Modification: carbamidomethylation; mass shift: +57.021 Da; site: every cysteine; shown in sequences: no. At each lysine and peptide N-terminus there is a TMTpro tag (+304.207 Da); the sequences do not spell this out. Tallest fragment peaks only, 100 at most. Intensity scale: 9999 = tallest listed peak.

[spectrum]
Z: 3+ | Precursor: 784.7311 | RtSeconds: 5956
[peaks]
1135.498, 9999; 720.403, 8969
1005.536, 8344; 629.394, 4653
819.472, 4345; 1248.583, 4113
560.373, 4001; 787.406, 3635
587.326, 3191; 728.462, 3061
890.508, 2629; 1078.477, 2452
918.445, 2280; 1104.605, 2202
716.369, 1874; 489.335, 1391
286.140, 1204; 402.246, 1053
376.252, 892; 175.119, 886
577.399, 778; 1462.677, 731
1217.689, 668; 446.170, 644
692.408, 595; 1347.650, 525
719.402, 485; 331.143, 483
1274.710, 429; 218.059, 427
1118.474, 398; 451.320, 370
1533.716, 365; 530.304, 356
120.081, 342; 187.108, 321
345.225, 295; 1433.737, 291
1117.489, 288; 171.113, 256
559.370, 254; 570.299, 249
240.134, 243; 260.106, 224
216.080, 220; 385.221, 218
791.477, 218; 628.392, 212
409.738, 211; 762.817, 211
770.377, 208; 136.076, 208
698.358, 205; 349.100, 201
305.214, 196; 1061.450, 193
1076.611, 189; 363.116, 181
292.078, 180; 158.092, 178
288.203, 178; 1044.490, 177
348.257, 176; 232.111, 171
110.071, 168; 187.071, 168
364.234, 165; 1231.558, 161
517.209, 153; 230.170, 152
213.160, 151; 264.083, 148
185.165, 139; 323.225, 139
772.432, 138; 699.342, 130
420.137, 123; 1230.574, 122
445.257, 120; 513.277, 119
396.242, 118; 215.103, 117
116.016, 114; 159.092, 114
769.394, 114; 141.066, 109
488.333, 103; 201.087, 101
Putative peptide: ALACVADVLGCMAEGQGGLR, confident, 99%
Modified residues: only the fixed ones; Elemental formula: C91[13C]7H167N27[15N]2O31S3; Intensity explained: 85%; Cleavages seen: 19 of 19; Residues the ladder does not order: none
Assignments:
m/z 175.119: y1
m/z 288.203: y2
m/z 345.225: y3
m/z 402.246: y4
m/z 530.304: y5
m/z 587.326: y6
m/z 716.369: y7
m/z 787.406: y8
m/z 918.445: y9
m/z 1078.477: y10
m/z 1135.498: y11
m/z 1248.583: y12
m/z 1347.650: y13
m/z 1462.677: y14
m/z 1533.716: y15
m/z 376.252: b1
m/z 489.335: b2
m/z 560.373: b3
m/z 720.403: b4
m/z 819.472: b5
m/z 890.508: b6
m/z 1005.536: b7
m/z 1104.605: b8
m/z 1217.689: b9
m/z 1274.710: b10
m/z 158.092: y1-NH3
m/z 385.221: y4-NH3
m/z 513.277: y5-NH3
m/z 570.299: y6-NH3
m/z 698.358: y7-H2O
m/z 699.342: y7-NH3
m/z 769.394: y8-H2O
m/z 770.377: y8-NH3
m/z 1061.450: y10-NH3
m/z 1117.489: y11-H2O
m/z 1118.474: y11-NH3
m/z 1230.574: y12-H2O
m/z 1231.558: y12-NH3
m/z 348.257: a1
m/z 692.408: a4
m/z 791.477: a5
m/z 1076.611: a8
m/z 171.113: int. VA
m/z 185.165: int. VL-CO
m/z 187.071: int. AD
m/z 187.108: int. DV-CO
m/z 201.087: int. AE
m/z 213.160: int. VL
m/z 215.103: int. DV
m/z 218.059: int. GC
m/z 232.111: int. CV-CO
m/z 260.106: int. CV
m/z 264.083: int. CM-CO
m/z 286.140: int. VAD
m/z 292.078: int. CM
m/z 331.143: int. ACV
m/z 349.100: int. GCM
m/z 363.116: int. CMA
m/z 420.137: int. GCMA
m/z 446.170: int. CVAD
m/z 305.214: cleaved tag

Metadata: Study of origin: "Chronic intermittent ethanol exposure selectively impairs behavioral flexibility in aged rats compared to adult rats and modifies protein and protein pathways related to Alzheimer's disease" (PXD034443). Species: Rattus norvegicus. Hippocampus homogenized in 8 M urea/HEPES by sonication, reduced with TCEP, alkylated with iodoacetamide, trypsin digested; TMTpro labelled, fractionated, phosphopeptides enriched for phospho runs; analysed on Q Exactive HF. Sample conditions: material: hippocampus; time: young adult (8 weeks old at start); tmt mix: ethanol gavage and water gavage rats; fraction: 13. The sample was digested using trypsin. Measured on Q Exactive HF.